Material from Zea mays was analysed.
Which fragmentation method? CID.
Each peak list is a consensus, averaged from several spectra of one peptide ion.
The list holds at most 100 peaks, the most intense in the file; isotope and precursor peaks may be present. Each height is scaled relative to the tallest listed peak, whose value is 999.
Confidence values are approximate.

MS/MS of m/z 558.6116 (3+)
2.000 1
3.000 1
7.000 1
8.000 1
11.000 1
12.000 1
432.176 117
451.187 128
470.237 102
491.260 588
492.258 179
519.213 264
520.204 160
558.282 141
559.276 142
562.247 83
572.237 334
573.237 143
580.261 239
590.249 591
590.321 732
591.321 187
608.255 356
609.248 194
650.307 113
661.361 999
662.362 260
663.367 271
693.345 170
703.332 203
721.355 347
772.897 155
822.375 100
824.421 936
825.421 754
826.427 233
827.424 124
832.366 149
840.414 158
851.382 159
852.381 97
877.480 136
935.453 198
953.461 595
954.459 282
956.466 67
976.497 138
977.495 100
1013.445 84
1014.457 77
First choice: YAGTGSAIEYAVC[Carbamidomethyl]ALK [90%]
Modified residues: carbamidomethylation on C13; Calculated mass: 1672.8131 Da; Matched intensity: 75%
Fragment assignments:
m/z 432.176: b5-H2O
m/z 491.260: y4
m/z 492.258: y4 isotope
m/z 519.213: b6-H2O
m/z 580.261: a7
m/z 590.249: b7-H2O
m/z 590.321: y5
m/z 591.321: y5 isotope
m/z 608.255: b7
m/z 661.361: y6
m/z 662.362: y6 isotope
m/z 693.345: a8
m/z 703.332: b8-H2O
m/z 721.355: b8
m/z 824.421: y7
m/z 825.421: y7 isotope
m/z 826.427: y7 2nd isotope
m/z 827.424: y7 3rd isotope
m/z 832.366: b9-H2O
m/z 935.453: y8-H2O
m/z 953.461: y8
m/z 954.459: y8 isotope
m/z 1013.445: b10
m/z 1014.457: b10 isotope